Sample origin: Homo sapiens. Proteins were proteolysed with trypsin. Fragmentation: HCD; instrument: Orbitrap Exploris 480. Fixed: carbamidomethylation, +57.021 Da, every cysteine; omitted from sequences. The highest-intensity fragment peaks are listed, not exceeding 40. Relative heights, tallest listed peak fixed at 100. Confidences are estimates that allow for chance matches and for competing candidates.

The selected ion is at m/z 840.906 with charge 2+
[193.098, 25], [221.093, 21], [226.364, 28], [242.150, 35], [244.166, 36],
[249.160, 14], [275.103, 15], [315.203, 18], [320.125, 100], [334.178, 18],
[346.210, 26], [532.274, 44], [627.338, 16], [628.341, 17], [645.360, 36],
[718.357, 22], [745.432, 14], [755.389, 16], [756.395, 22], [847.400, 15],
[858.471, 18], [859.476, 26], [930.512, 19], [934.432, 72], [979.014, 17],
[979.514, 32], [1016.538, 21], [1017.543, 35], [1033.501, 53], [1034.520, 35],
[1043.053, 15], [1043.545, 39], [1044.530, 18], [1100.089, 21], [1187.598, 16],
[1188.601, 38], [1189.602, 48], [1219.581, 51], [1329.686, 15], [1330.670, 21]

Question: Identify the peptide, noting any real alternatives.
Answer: GYLQWVSEGGCSLPK (very strong)

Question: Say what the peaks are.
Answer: {"193.098": "a2", "221.093": "b2", "244.166": "y2", "334.178": "b3", "718.357": "y7", "847.400": "y8", "934.432": "y9", "1033.501": "y10", "1219.581": "y11"}

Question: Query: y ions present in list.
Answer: y2, y7, y8, y9, y10 and y11.